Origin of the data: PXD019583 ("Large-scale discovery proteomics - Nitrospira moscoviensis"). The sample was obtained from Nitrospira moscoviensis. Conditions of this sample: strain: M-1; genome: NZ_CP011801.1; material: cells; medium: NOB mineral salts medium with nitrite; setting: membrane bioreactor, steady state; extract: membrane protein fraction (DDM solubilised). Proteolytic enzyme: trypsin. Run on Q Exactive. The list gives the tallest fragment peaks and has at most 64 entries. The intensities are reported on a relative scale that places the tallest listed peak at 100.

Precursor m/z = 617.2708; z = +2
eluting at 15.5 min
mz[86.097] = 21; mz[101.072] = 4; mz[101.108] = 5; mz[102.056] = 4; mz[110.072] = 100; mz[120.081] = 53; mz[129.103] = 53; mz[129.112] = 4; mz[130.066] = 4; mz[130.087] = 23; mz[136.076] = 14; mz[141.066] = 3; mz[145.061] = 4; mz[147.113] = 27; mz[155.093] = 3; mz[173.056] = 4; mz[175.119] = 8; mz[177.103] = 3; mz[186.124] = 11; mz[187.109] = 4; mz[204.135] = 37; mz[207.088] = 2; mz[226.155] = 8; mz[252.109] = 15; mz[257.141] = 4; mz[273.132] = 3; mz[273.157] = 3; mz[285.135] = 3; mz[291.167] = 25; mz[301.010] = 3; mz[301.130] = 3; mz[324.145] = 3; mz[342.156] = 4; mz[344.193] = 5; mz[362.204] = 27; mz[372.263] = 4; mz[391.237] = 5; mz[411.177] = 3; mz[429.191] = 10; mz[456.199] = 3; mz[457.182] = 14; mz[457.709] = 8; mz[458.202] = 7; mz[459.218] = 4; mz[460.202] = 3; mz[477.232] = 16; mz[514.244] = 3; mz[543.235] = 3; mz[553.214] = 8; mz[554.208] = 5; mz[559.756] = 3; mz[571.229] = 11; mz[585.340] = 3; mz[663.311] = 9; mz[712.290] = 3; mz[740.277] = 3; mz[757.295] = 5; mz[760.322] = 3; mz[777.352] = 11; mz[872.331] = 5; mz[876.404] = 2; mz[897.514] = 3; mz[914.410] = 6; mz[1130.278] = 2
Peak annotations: 147.113 (y1); 204.135 (y2); 291.167 (y3); 362.204 (y4); 477.232 (y5); 663.311 (y6); 777.352 (y7); 914.410 (y8); 457.709 (y8++); 559.756 (y10++); 173.056 (b2); 457.182 (b4); 571.229 (b5); 872.331 (b7); 129.103 (y1-H2O); 130.087 (y1-NH3); 186.124 (y2-H2O); 187.109 (y2-NH3); 273.157 (y3-H2O); 344.193 (y4-H2O); 459.218 (y5-H2O); 460.202 (y5-NH3); 760.322 (y7-NH3); 553.214 (b5-H2O); 554.208 (b5-NH3); 740.277 (b6-NH3); 145.061 (a2); 429.191 (a4); 543.235 (a5); 252.109 (int. HN); 257.141 (int. FH-CO); 285.135 (int. FH); 301.130 (int. NW); 342.156 (int. GFH); 456.199 (int. GFHN); 101.108 (immonium K); 110.072 (immonium H); 120.081 (immonium F)
Proposed sequence: DGFHNWN[Deamidated]ASGK (prob. 0.99)
Elemental formula: C54H72N16O18; Precursor mass error: +4.9 ppm; Protein match: Putative Vitamin B12 transporter BtuB (NITMOv2_1830, A0A0K2GBC1); Order not shown by the fragments: none